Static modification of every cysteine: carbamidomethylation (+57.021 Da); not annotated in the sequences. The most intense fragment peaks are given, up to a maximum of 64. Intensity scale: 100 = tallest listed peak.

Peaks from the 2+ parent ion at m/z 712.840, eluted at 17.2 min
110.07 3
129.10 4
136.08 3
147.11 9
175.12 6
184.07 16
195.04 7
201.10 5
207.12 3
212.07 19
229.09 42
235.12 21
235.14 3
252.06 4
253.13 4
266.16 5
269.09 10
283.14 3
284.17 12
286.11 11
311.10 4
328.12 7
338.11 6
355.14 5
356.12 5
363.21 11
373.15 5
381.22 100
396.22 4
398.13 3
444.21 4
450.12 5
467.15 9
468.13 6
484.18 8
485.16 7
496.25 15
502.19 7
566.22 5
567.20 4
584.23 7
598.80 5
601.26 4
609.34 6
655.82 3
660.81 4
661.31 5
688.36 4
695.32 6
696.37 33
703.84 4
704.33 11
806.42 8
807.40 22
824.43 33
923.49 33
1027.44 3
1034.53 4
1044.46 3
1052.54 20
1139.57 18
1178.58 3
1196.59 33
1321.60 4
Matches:
  NNGSEVQSLDPHK (prob. 99%)
Chemical formula: C58H93N19O23 | Explained intensity: 82% | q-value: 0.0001
Fragment annotation: 110.07 immonium H | 129.10 y1-H2O | 147.11 y1 | 201.10 a2 | 207.12 internal-PH-CO | 212.07 b2-NH3 | 229.09 b2 | 235.12 internal-PH | 266.16 y2-H2O | 269.09 b3-NH3 | 284.17 y2 | 286.11 b3 | 355.14 b4-H2O | 356.12 b4-NH3 | 363.21 y3-H2O | 373.15 b4 | 381.22 y3 | 444.21 internal-SEVQ | 484.18 b5-H2O | 485.16 b5-NH3 | 496.25 y4 | 502.19 b5 | 584.23 b6-NH3 | 598.80 y11++ | 601.26 b6 | 609.34 y5 | 655.82 y12++ | 696.37 y6 | 703.84 p-H2O++ | 704.33 p-NH3++ | 806.42 y7-H2O | 807.40 y7-NH3 | 824.43 y7 | 923.49 y8 | 1027.44 b10-NH3 | 1034.53 y9-H2O | 1044.46 b10 | 1052.54 y9 | 1139.57 y10 | 1178.58 y11-H2O | 1196.59 y11

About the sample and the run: Proteins were digested with trypsin. Instrument: Orbitrap Exploris 480 (fragmentation by HCD).